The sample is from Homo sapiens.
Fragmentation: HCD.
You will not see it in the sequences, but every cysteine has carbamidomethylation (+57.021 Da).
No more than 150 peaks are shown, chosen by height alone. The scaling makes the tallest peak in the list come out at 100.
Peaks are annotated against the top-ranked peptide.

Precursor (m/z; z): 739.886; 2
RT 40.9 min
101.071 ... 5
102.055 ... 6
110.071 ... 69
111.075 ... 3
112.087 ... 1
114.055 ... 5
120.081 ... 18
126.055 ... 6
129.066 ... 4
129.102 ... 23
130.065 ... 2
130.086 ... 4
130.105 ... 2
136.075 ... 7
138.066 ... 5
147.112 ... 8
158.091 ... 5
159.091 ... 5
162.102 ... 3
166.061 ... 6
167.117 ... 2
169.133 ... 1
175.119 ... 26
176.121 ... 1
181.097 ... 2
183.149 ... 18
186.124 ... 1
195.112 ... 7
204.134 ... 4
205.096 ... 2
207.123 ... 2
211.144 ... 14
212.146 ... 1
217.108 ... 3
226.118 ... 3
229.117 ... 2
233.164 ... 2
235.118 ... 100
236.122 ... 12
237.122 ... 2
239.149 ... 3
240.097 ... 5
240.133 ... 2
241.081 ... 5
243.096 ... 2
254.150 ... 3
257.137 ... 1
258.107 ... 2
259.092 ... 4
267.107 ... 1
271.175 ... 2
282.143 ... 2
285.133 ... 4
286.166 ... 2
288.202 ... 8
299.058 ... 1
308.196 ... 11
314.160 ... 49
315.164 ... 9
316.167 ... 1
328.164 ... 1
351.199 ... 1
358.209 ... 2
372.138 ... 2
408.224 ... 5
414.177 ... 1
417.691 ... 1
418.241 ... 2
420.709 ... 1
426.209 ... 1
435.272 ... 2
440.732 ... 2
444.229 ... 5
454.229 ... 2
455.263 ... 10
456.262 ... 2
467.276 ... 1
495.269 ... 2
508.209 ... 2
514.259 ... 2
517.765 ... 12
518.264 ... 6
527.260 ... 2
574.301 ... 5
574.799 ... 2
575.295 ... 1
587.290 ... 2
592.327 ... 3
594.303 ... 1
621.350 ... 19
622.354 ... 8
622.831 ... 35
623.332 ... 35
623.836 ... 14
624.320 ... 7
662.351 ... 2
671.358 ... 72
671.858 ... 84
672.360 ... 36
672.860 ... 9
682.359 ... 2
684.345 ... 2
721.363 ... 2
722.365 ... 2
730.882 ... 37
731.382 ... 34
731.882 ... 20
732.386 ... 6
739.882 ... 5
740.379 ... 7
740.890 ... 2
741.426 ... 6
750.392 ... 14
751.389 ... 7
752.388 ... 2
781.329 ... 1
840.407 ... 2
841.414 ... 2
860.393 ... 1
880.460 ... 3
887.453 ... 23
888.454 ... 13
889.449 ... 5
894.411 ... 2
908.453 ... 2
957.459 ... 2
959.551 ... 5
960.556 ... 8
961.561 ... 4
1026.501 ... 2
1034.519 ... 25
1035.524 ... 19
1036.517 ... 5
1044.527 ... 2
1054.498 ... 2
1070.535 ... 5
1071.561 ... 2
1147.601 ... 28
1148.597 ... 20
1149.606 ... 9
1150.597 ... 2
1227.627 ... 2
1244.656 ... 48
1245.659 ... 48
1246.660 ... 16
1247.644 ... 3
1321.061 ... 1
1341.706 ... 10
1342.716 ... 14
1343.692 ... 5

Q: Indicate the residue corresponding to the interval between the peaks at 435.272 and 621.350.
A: It works out to 186.078, which fits tryptophan (W) (residue mass 186.079).

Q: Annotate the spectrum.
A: 175.119 [y1 +R] | 288.202 [y2 +L] | 435.272 [y3 +F] | 621.350 [y4 +W] | 750.392 [y5 +E] | 887.453 [y6 +H] | 444.229 [y6++] | 1034.519 [y7 +F] | 517.765 [y7++] | 1147.601 [y8 +I] | 574.301 [y8++] | 1244.656 [y9 +P] | 622.831 [y9++] | 1341.706 [y10 +P] | 671.358 [y10++] | 235.118 [b2 +HP] | 592.327 [b5 +PIF] | 158.091 [y1-NH3] | 271.175 [y2-NH3] | 418.241 [y3-NH3] | 1227.627 [y9-NH3] | 662.351 [y10-H2O++] | 217.108 [b2-H2O] | 314.160 [b3-H2O] | 840.407 [b7-H2O] | 420.709 [b7-H2O++] | 1026.501 [b8-H2O] | 587.290 [b9-H2O++] | 207.123 [a2] | 730.882 [precursor-H2O++] | 739.882 [precursor++] | 167.117 [PP-CO internal] | 183.149 [PI-CO internal] | 195.112 [PP internal] | 211.144 [PI internal] | 257.137 [FH-CO internal] | 267.107 [HE internal] | 285.133 [FH internal] | 308.196 [PPI internal] | 358.209 [PIF internal] | 414.177 [FHE internal] | 455.263 [PPIF internal] | 495.269 [PIFH internal] | 527.260 [IFHE internal] | 721.363 [PPIFHE internal] | 102.055 [E immonium] | 110.071 [H immonium] | 112.087 [R-NH3 immonium] | 120.081 [F immonium] | 159.091 [W immonium] | 111.075 [H immonium M+1] | 176.121 [y1 M+1] | 212.146 [PI internal M+1] | 236.122 [b2 M+1] | 315.164 [b3-H2O M+1] | 316.167 [b3-H2O M+2] | 456.262 [PPIF internal M+1] | 518.264 [y7++ M+1] | 574.799 [y8++ M+1] | 575.295 [y8++ M+2] | 622.354 [y4 M+1] | 623.332 [y9++ M+1] | 623.836 [y9++ M+2] | 671.858 [y10++ M+1] | 672.360 [y10++ M+2] | 672.860 [y10++ M+3] | 722.365 [PPIFHE internal M+1] | 731.382 [precursor-H2O++ M+1] | 731.882 [precursor-H2O++ M+2] | 732.386 [precursor-H2O++ M+3] | 740.379 [precursor++ M+1] | 841.414 [b7-H2O M+1] | 888.454 [y6 M+1] | 889.449 [y6 M+2] | 1035.524 [y7 M+1] | 1148.597 [y8 M+1] | 1149.606 [y8 M+2] | 1245.659 [y9 M+1] | 1246.660 [y9 M+2] | 1342.716 [y10 M+1]

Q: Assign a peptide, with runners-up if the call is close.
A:
1) HPPIFHEWFLR: 99%

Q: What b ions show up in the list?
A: b2 and b5.

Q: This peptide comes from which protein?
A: Serine/threonine-protein kinase ATR (ATR, Q13535), residues 2432 to 2442.